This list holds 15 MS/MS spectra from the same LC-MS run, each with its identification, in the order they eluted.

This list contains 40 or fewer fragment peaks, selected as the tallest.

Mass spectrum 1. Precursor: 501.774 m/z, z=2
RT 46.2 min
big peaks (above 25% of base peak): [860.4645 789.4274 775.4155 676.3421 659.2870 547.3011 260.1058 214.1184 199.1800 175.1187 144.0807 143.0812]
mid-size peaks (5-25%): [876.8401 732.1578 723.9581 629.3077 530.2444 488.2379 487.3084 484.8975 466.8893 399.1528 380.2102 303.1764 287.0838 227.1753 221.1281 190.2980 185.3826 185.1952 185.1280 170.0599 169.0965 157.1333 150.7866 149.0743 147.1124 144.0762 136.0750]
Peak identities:
175.12	y1 +R
303.18	y2 +Q
547.30	y4 +ML
676.34	y5 +E
789.43	y6 +L
860.46	y7 +A
143.08	b2 +AA
214.12	b3 +A
157.13	AL-28 internal
185.13	AL internal
Assignment: AAALEMLQR (99%)

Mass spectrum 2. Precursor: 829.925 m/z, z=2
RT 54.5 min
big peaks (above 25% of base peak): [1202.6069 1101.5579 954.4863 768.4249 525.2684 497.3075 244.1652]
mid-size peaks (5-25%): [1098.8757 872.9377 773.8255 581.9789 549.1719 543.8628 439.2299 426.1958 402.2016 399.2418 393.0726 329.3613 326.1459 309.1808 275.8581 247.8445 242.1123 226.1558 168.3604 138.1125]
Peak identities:
244.17	y2 +PK
497.31	y5 +PGV
768.42	y8 +PSS
954.49	y10 +GE
1101.56	y11 +F
1202.61	y12 +T
226.16	y2-18
326.15	b5-18
439.23	b6-18
242.11	SPG internal
426.20	PSSPG internal
525.27	PSSPGV internal
Assignment: AGSGALTFGEPSSPGVPK (90%)

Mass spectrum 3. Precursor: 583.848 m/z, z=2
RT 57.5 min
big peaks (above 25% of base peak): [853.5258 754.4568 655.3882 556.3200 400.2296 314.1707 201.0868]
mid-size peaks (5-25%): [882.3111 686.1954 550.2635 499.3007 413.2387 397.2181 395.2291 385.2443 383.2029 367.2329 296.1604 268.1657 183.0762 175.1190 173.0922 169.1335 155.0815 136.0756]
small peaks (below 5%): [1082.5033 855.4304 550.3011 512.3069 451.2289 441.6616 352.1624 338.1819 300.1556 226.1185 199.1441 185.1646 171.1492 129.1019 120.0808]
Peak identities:
175.12	y1 +R
400.23	y4 +PAG
499.30	y5 +V
556.32	y6 +G
655.39	y7 +V
754.46	y8 +V
853.53	y9 +V
201.09	b2 +EA
314.17	b3 +L
413.24	b4 +V
512.31	b5 +V
383.20	y4-17
183.08	b2-18
296.16	b3-18
395.23	b4-18
173.09	a2
385.24	a4
171.15	VV-28 internal
199.14	VV internal
226.12	PAG internal
268.17	VPA internal
Assignment: EALVVVGVPAGR (99%)

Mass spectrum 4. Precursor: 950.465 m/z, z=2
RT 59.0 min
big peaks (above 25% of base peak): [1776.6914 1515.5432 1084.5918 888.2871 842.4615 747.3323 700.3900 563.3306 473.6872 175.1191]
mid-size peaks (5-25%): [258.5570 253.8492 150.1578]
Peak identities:
175.12	y1 +R
563.33	y4 +FQI
700.39	y5 +H
842.46	y7 +AA
1084.59	y9 +EI
Assignment: VNTEDEQEIAAHFQIR (90%)

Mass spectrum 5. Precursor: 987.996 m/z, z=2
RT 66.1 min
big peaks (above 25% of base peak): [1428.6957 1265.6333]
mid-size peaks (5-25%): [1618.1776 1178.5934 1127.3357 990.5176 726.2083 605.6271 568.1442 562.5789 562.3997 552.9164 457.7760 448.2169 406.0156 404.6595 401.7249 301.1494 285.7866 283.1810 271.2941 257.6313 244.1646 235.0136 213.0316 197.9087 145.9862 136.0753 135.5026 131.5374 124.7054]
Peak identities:
990.52	y9
1178.59	y11 +ST
1265.63	y12 +S
1428.70	y13 +Y
301.15	b3 +TAQ
448.22	b4 +F
136.08	immonium Y
Assignment: TAQFVYSSTSSDLTQIAR (90%)

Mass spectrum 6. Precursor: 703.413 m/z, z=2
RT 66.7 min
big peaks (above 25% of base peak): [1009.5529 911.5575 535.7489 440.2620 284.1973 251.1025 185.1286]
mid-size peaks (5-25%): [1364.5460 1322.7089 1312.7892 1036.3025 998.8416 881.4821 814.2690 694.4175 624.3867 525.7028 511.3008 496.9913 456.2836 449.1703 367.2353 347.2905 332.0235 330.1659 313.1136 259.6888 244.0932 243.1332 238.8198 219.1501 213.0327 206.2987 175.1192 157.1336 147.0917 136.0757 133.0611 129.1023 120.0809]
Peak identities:
175.12	y1 +R
440.26	y4 +PPA
511.30	y5 +A
624.39	y6 +L
881.48	y9 +ADA
1009.55	y11 +GA
185.13	b2 +AL
284.20	b3 +V
157.13	a2
Assignment: ALVIGAADALAPPAR (99%)

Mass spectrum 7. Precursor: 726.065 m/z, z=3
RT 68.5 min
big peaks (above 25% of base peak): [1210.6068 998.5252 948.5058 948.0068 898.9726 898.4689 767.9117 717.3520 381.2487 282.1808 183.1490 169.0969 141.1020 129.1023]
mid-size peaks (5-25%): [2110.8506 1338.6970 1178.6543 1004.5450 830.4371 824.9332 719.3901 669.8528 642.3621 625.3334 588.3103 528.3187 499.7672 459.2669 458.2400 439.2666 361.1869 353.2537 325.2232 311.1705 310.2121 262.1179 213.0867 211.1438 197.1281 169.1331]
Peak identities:
459.27	y4
588.31	y5 +E
717.35	y6 +E
830.44	y7 +L
998.53	y9 +PA
499.77	y9^2
1210.61	y11 +PD
1338.70	y12 +K
669.85	y12^2
719.39	y13^2 +V
767.91	y14^2 +P
824.93	y15^2 +N
898.47	y16^2 +F
948.01	y17^2 +V
1004.55	y18^2 +I
169.10	b2 +AP
282.18	b3 +I
381.25	b4 +V
528.32	b5 +F
642.36	b6 +N
1178.65	b11
625.33	b6-17
141.10	a2
353.25	a4
169.13	PV-28 internal
183.15	PI-28 internal
197.13	PV internal
211.14	PI internal
213.09	PD internal
262.12	FN internal
310.21	PIV internal
311.17	NPV internal
325.22	PVK internal
361.19	VFN internal
439.27	NPVK internal
458.24	VFNP internal
898.97	y16^2 13C
948.51	y17^2 13C
Assignment: APIVFNPVKPDPALEEAVNR (99%)

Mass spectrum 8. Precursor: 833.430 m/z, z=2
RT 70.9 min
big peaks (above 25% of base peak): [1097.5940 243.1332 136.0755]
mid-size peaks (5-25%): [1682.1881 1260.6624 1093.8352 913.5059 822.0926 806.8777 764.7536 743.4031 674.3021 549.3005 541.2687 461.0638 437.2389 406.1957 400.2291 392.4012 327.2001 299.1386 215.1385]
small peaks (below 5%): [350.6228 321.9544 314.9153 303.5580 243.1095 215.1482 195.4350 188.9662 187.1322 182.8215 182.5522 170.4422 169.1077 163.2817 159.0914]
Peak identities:
400.23	y4
743.40	y7 +EIT
913.51	y9 +GI
1097.59	y11 +PS
549.30	y11^2
1260.66	y12 +Y
243.13	b2 +EL
406.20	b3 +Y
215.14	a2
136.08	immonium Y
Assignment: ELYYPSGIEITPGAR (90%)

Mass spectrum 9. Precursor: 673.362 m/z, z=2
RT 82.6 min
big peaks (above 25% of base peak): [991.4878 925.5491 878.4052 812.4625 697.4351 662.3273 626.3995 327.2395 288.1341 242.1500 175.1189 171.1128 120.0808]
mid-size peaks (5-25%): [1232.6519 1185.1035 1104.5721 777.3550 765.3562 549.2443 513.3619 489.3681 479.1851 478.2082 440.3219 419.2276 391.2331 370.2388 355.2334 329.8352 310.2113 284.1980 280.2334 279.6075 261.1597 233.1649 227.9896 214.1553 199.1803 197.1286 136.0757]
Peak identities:
175.12	y1 +R
478.21	y4 +GMD
549.24	y5 +A
662.33	y6 +L
777.36	y7 +D
878.41	y8 +T
991.49	y9 +L
1104.57	y10 +L
171.11	b2 +LG
242.15	b3 +A
355.23	b4 +L
214.16	a3
327.24	a4
Assignment: LGALLTDLAGMDR (99%)

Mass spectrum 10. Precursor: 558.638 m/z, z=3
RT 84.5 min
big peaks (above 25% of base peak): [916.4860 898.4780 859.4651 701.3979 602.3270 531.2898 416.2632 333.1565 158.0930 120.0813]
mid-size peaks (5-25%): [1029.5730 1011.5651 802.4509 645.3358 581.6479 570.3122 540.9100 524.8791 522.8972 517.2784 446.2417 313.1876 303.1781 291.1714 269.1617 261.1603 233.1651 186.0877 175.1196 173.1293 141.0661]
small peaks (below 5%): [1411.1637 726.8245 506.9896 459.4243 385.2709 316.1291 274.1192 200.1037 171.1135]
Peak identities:
175.12	y1 +R
303.18	y2 +Q
416.26	y3 +L
531.29	y4 +D
602.33	y5 +A
701.40	y6 +V
802.45	y7 +T
859.47	y8 +G
916.49	y9 +G
1029.57	y10 +L
186.09	b2 +NA
333.16	b3 +F
446.24	b4 +L
517.28	b5 +A
645.34	b6 +Q
898.48	y9-18
1011.57	y10-18
570.31	y11-18^2
316.13	b3-17
158.09	a2
171.11	LG internal
200.10	AQ internal
233.17	FL-28 internal
261.16	FL internal
313.19	LAQ internal
120.08	immonium F
Assignment: NAFLAQLGGTVADLQR (99%)

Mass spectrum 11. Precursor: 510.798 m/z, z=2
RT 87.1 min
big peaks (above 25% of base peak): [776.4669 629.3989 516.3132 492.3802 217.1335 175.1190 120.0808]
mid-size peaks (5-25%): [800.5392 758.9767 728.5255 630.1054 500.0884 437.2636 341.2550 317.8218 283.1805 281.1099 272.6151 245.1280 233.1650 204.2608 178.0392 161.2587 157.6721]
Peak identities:
175.12	y1 +R
516.31	y4 +LLD
629.40	y5 +I
776.47	y6 +F
437.26	y7^2 +P
245.13	b2 +FP
217.13	a2
120.08	immonium F
Assignment: FPFILLDR (99%)

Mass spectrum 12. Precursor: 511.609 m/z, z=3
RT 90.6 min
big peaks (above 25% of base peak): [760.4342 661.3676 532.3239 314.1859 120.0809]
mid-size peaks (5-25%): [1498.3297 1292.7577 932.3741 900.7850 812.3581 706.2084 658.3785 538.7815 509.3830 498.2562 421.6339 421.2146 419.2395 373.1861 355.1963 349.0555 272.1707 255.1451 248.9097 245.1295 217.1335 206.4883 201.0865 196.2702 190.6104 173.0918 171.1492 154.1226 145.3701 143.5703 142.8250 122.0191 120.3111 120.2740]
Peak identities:
272.17	y2 +PR
419.24	y3 +F
532.32	y4 +L
661.37	y5 +E
760.43	y6 +V
201.09	b2 +AE
498.26	b5 +SLP
255.15	y2-17
173.09	a2
217.13	PF-28 internal
245.13	PF internal
373.19	PFQ internal
120.08	immonium F
Assignment: AESLPFQVELFPR (99%)

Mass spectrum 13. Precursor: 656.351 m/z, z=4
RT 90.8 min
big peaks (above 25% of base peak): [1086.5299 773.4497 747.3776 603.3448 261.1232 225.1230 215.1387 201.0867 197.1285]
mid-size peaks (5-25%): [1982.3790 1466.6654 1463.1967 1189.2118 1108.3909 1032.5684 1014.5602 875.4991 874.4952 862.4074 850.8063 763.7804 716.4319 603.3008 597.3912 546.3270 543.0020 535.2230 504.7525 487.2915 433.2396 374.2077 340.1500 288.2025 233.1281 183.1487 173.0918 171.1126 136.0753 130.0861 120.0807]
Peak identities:
433.24	y4
546.33	y5 +I
603.34	y6 +G
716.43	y7 +L
773.45	y8 +G
874.50	y9 +T
1032.57	y11 +GT
130.09	y1-17
1014.56	y11-18
225.12	b2-18
340.15	b3-18
1086.53	b10-18
215.14	a2
171.11	LG internal
173.09	TA internal
197.13	VP internal
233.13	PY-28 internal
261.12	PY internal
374.21	PYL internal
487.29	PYLL internal
535.22	PDNAH internal
136.08	immonium Y
875.50	y9 13C
Assignment: ELDPDNAHLVPYLLGTTGLGINTAK (90%)

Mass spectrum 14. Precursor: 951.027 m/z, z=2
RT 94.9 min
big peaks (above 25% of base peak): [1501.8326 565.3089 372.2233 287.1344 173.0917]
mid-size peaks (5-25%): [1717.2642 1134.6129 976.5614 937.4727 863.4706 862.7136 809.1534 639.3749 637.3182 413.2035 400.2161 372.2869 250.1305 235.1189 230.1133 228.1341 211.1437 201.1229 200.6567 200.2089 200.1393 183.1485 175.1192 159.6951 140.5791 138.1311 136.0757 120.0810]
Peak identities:
565.31	y6
863.47	y9 +GQI
976.56	y10 +L
1501.83	y15
173.09	b2 +TA
287.13	b3 +N
400.22	b4 +I
372.22	a4
183.15	IP-28 internal
200.14	NI-28 internal
201.12	LS internal
211.14	IP internal
228.13	NI internal
235.12	PH internal
413.20	PLSD internal
Assignment: TANIPLSDLLGQIPHAAGL (90%)

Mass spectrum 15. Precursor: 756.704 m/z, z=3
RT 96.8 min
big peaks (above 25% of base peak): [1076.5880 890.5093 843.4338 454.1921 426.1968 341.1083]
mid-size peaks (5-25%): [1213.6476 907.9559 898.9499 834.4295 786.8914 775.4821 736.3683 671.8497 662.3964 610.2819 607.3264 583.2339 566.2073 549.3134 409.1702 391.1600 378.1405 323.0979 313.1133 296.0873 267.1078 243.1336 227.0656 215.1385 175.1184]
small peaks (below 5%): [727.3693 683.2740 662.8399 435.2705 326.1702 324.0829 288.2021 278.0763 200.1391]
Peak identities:
175.12	y1 +R
288.20	y2 +L
435.27	y3 +F
549.31	y4 +N
662.40	y5 +I
775.48	y6 +I
890.51	y7 +D
1076.59	y8 +W
1213.65	y9 +H
607.33	y9^2
671.85	y10^2 +E
736.37	y11^2 +E
786.89	y12^2 +T
843.43	y13^2 +L
907.96	y14^2 +E
227.07	b2 +[Gln->pyro-Glu]-QD
341.11	b3 +N
454.19	b4 +L
583.23	b5 +E
662.84	y10-18^2
727.37	y11-18^2
834.43	y13-18^2
898.95	y14-18^2
323.10	b3-18
324.08	b3-17
566.21	b5-17
313.11	a3
426.20	a4
215.14	LT internal
243.13	LE internal
267.11	EH internal
Assignment: [Gln->pyro-Glu]-QDNLELTEEHWDIINFLR (99%)

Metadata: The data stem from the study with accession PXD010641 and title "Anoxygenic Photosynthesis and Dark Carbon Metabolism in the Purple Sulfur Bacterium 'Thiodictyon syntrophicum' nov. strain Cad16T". This one is from Candidatus Thiodictyon syntrophicum str. Cad16. Cell pellets lysed in sodium deoxycholate, sonicated, digested with iST kit; nanoLC C18 column, Q Exactive DDA, label-free quantification with MaxQuant. Conditions of this sample: strain: Cad16T; genome: GCA_002813775.1; material: cells from in situ dialysis bag culture; medium: autotrophic Pfennig's medium II; setting: Lake Cadagno chemocline, in situ. Digested with trypsin. Acquisition: HCD on Q Exactive.